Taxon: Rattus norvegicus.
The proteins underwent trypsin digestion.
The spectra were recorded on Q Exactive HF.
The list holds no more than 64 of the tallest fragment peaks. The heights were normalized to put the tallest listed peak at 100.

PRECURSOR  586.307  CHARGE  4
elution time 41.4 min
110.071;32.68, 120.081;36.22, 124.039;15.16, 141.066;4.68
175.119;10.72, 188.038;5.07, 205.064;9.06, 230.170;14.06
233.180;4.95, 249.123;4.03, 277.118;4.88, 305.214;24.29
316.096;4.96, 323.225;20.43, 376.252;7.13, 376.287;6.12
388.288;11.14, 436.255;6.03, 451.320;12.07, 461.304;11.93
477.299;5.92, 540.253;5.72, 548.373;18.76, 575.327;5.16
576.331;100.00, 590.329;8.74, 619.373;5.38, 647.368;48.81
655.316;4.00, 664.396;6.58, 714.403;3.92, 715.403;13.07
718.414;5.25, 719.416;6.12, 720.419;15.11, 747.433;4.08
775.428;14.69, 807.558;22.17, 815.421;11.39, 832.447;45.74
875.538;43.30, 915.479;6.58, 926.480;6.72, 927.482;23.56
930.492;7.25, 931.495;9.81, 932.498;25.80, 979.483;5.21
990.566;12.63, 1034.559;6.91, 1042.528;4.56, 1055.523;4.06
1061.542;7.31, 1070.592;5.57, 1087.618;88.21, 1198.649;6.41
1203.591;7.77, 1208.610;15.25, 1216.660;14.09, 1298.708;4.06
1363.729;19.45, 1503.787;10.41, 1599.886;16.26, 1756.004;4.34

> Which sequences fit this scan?
[TMTpro]-VGDAQGM[Oxidation]FEPDGGGRPK[TMTpro] (confident, 99%)

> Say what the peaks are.
m/z 451.32: y1
m/z 548.37: y2
m/z 875.54: y6
m/z 990.57: y7
m/z 1087.62: y8
m/z 1216.66: y9
m/z 1363.73: y10
m/z 461.30: b2
m/z 576.33: b3
m/z 647.37: b4
m/z 775.43: b5
m/z 832.45: b6
m/z 979.48: b7
m/z 1070.59: y8-NH3
m/z 1198.65: y9-H2O
m/z 1503.79: y12-CH4SO
m/z 815.42: b6-NH3
m/z 915.48: b7-CH4SO
m/z 376.29: a1
m/z 619.37: a4
m/z 747.43: a5
m/z 205.06: int. GM[Oxidation]
m/z 249.12: int. FE-CO
m/z 277.12: int. FE
m/z 540.25: int. PDGGGR
m/z 120.08: Imm-F
m/z 305.21: intact tag

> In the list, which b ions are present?
b2, b3, b4, b5, b6 and b7.

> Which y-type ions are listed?
y1, y2, y6, y7, y8, y9 and y10.

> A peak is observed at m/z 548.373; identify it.
The peak at m/z 548.373 comes from y2, that is, the last 2 residues (PK), charge 1+.

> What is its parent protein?
Sodium/calcium exchanger 2 (Slc8a2, P48768), residues 487 to 503.